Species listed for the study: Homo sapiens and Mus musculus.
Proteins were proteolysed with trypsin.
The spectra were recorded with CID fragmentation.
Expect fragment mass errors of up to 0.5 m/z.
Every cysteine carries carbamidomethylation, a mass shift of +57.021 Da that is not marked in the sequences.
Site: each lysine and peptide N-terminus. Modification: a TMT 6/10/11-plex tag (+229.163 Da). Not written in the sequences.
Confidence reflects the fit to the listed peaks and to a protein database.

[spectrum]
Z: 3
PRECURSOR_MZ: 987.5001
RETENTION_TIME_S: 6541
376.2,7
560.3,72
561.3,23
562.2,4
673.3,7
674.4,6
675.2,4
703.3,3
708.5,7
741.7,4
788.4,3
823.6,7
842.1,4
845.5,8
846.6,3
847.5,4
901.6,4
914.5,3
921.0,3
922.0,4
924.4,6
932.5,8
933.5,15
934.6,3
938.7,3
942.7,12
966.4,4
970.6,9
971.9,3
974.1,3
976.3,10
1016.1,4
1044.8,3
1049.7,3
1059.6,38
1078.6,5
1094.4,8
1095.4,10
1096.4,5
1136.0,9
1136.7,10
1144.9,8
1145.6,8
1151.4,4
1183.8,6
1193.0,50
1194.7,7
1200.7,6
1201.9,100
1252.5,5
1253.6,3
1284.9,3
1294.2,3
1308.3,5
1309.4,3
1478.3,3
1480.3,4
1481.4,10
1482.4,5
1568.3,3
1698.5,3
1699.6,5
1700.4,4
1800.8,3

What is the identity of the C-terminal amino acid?
K = lysine.

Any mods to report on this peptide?
No modification to report.

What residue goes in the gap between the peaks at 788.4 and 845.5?
The separation is 57.1, consistent with glycine (G) at residue mass 57.0.

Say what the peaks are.
y1: 376.2
y3: 560.3
y4: 673.3
y5: 788.4
y6: 845.5
y7: 932.5
b4: 708.5
b6: 924.4
b8: 1094.4
b9: 1151.4
b10: 1252.5
b20(2+): 1144.9
y7-H2O: 914.5
y3 M+1: 561.3
y6 M+1: 846.6
b10 M+1: 1253.6

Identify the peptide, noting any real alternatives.
YTDVDTGLGTDLSMTTQSGDLPSK
Confidence: secure

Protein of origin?
Voltage-dependent P/Q-type calcium channel subunit alpha-1A (CACNA1A, O00555, Homo sapiens), residues 2170 to 2193; it is shared, with other genes numbering 1.

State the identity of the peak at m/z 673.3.
The peak at m/z 673.3 is y4: the last 4 residues (LPSK), charge 1+.